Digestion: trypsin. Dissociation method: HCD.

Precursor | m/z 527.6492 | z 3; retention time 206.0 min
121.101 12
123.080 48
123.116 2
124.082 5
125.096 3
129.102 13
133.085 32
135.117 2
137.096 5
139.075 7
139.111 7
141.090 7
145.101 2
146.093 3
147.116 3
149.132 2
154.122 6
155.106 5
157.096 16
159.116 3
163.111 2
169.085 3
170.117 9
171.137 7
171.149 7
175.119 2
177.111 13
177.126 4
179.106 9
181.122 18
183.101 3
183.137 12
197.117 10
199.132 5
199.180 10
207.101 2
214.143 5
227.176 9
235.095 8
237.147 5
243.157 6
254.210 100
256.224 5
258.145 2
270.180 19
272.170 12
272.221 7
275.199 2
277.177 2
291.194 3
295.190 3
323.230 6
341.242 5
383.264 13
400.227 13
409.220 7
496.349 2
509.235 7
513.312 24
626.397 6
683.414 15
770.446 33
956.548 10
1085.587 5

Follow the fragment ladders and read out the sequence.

Charge 3+ and m/z 527.6492 put the neutral mass of the precursor at 1579.926 Da.

y series from the C-terminal end, starting value H2O + H+ (19.018):
y1 175.119: +156.101 = R
y2 272.170: +97.051 = P
y3 400.227: +128.057 = Q
y4 513.312: +113.085 = L/I
y5 626.397: +113.085 = L/I
y6 683.414: +57.017 = G
y7 770.446: +87.032 = S
y9 956.548: +186.102 = a gap that fits S + V (order open)
y10 1085.587: +129.039 = E
Step from the last y ion to MH+: 495.35 = a gap, not read here

We read the b series from the N-terminus, starting from a proton (1.007):
b 157.096: +156.089 = a gap that fits R, or G + V (order open)
b 270.180: +113.084 = L/I
b 383.264: +113.084 = L/I
b 496.349: +113.085 = L/I

Putting the steps together: [gap 156.089]LLLE[gap 186.102]SGLLQPR. This is not a full sequence. Any L could be I.

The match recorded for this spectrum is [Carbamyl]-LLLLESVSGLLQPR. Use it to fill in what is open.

[Carbamyl]-L accounts for the 156.089 gap (calc. 156.090).
SV accounts for the 186.102 gap (calc. 186.100).
Peptide mass: 1579.930 Da (calculated).

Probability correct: 0.99
Peaks accounted for: 175.119 [y1] | 272.170 [y2] | 400.227 [y3] | 513.312 [y4] | 626.397 [y5] | 683.414 [y6] | 770.446 [y7] | 956.548 [y9] | 1085.587 [y10] | 157.096 [b1] | 270.180 [b2] | 383.264 [b3] | 496.349 [b4] | 129.102 [a1] | 258.145 [internal SGL]